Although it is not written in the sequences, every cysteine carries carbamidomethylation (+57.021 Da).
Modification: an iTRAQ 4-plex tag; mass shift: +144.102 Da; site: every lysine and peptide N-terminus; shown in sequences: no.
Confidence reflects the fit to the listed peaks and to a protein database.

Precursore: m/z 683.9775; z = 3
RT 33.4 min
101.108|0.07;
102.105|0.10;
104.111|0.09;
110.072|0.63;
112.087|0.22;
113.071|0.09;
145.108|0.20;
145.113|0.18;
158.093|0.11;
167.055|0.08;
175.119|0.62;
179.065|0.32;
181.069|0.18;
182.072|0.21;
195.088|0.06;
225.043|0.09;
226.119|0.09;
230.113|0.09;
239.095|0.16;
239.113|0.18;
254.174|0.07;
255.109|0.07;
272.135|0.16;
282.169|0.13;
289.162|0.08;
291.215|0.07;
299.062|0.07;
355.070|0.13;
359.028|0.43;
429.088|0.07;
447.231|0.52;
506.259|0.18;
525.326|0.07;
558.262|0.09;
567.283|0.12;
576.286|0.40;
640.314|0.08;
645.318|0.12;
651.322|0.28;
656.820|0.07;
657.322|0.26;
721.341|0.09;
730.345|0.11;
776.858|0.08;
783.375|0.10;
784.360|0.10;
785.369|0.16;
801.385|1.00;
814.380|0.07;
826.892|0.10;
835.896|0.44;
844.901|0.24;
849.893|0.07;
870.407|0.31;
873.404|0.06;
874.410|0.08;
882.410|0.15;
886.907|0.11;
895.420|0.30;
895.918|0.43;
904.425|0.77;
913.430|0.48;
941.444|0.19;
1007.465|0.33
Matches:
- HTQENTRAS[Phospho]PQEGTNR - 99%
Modifications: phosphorylation on S9; Chemical formula: C75[13C]3H129N29[15N]O33P; Monoisotopic mass: 2048.9147 Da; Intensity explained: 49%; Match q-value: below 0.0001; Source protein: Histone-lysine N-methyltransferase EHMT1 (Ehmt1, Q5DW34); Protein positions: 73-88; Species: Mus musculus; Stretches of unproven order: T2-E4, N5-R7, A8-S9, P10-E12, G13-T14
Assigned peaks: 801.385 is y7+, 110.072 is immonium H, 175.119 is y1+, 447.231 is y4+, 835.896 is y15-H3PO4++, 576.286 is b9-H3PO4++, 870.407 is y8-H3PO4+, 651.322 is precursor-H3PO4+++, 112.087 is immonium R-NH3, 145.108 is whole tag, 941.444 is y9-H3PO4+, 506.259 is b7++, 785.369 is y14-H3PO4++, 272.135 is y2-NH3+, 282.169 is b1+, 158.093 is y1-NH3+, 784.360 is y7-NH3+, 783.375 is y7-H2O+, 226.119 is internal PQ, 721.341 is y13-H3PO4++, 230.113 is internal TQ, 558.262 is y5-H2O+, 289.162 is y2+, 640.314 is b4+, 656.820 is y12-H3PO4++, 254.174 is a1+

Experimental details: The sample is from Mus musculus. Urea/thiourea lysis, reduction/alkylation, trypsin digestion, 4-plex iTRAQ labelling, phosphopeptide enrichment into single, multi and non-phosphorylated pools, offline HILIC fractionation (10 fractions), DDA on Q Exactive Plus. The sample: material: primary astrocytes; extract: singly phosphorylated peptides; fraction: 2. Proteolysis: trypsin.